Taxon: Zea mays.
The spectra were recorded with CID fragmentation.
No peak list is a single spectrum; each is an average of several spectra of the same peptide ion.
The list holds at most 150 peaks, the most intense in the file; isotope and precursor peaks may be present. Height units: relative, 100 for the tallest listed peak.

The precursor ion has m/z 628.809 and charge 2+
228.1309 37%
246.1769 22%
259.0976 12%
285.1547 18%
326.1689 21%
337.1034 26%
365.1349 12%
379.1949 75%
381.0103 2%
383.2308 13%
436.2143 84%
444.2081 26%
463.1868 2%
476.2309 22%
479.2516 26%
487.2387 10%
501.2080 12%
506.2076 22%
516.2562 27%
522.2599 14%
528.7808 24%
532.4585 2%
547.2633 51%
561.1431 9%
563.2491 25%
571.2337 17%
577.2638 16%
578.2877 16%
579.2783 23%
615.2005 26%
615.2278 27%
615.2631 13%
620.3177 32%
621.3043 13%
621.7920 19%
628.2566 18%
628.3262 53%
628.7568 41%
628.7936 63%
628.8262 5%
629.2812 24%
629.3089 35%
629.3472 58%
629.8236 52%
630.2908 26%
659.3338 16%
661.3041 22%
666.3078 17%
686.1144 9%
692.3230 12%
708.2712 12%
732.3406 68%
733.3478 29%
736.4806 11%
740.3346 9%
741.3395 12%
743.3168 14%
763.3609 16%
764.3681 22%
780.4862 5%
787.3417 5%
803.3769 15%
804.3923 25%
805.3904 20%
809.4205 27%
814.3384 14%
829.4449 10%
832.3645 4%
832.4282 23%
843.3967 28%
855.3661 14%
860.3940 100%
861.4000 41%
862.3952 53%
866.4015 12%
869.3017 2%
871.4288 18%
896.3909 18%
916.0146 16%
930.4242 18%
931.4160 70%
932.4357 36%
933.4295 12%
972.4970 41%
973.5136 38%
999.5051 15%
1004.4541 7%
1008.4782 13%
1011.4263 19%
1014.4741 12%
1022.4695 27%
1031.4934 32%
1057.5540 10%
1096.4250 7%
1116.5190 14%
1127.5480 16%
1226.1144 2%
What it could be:
* EPVAGAANADDKV, very strong
Molecular formula: C52H85N15O21 | Calculated mass: 1255.6044 Da | Intensity explained: 33% | Backbone bonds with an ion: 10 of 12 | Residues whose order the peaks leave open: P2-V3, K12-V13
Ion assignments: [(246.1769, "y2"), (476.2309, "y4"), (547.2633, "y5"), (661.3041, "y6"), (732.3406, "y7"), (803.3769, "y8"), (860.3940, "y9"), (1127.5480, "y12"), (326.1689, "b3"), (896.3909, "b10"), (1011.4263, "b11"), (379.1949, "b4-H2O"), (436.2143, "b5-H2O"), (578.2877, "b7-H2O"), (692.3230, "b8-H2O"), (763.3609, "b9-H2O"), (628.7936, "parent++"), (228.1309, "int VAG"), (733.3478, "y7 M+1"), (861.4000, "y9 M+1")]